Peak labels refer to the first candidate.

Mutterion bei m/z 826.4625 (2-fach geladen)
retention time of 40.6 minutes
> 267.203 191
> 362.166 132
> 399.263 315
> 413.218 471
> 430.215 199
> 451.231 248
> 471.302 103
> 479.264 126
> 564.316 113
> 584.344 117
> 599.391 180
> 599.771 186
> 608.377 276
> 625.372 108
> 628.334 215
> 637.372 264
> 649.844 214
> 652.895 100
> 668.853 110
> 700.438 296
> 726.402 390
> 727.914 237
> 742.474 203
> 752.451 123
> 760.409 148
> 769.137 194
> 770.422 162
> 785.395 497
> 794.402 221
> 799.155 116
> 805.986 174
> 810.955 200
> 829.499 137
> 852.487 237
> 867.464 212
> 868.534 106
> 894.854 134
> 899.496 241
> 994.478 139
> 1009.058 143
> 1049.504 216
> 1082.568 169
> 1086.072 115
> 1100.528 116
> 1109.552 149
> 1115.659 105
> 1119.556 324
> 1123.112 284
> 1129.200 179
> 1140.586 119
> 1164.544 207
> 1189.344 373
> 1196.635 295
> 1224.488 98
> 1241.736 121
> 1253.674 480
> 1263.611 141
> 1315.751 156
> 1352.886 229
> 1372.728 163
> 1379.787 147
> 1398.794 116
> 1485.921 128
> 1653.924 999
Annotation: b4 (399.263), y3 (413.218), b6-H2O (608.377), y5 (625.372), y12++ (726.402), y6 (785.395), y9 (1140.586), y10 (1253.674)
Best hit: LSVVLNQLC[Carbamidomethyl]VLHEK, 0.75 / anything else, 0.25
Measured neutral mass: 1650.910 Da

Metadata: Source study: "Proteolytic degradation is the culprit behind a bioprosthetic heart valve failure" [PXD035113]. Organism(s): Homo sapiens. Cleaved with trypsin. The spectra were recorded on maXis.